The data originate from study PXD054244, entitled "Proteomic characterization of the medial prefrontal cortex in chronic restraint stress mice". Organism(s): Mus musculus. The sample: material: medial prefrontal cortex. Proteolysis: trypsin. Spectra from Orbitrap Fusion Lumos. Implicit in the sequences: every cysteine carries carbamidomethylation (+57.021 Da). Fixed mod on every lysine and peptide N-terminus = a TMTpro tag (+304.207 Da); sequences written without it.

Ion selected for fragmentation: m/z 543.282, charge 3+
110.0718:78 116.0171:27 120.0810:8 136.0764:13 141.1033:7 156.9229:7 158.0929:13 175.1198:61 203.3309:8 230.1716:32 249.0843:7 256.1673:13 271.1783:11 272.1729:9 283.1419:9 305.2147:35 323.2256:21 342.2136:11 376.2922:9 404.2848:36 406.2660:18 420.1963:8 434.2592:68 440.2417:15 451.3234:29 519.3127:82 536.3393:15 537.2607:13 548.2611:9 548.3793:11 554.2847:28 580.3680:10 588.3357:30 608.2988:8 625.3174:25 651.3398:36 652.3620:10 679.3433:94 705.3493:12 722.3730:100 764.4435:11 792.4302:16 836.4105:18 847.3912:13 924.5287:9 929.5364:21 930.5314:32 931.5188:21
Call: VDCLNPANHQR
ID confidence: confident
Theoretical neutral mass: 1626.8221 Da | Matched intensity: 56% | Backbone bonds with an ion: 9 of 10 | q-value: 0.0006 | From protein: 1-phosphatidylinositol 3-phosphate 5-kinase (Pikfyve, Q9Z1T6) | Taxon: Mus musculus | Precursor neutral mass: 1626.824 Da | Order taken from the database: H9-Q10
Identified fragments:
H immonium	110.0718
y1-NH3+	158.0929
y1+	175.1198
NPA internal	283.1419
cleaved tag	305.2147
a1+	376.2922
b1+	404.2848
y3+	440.2417
b2+	519.3127
y4-NH3+	537.2607
PANHQ internal	548.2611
y4+	554.2847
y5-NH3+	608.2988
y5+	625.3174
b3+	679.3433
y6-NH3+	705.3493
y6+	722.3730
b4+	792.4302
y7+	836.4105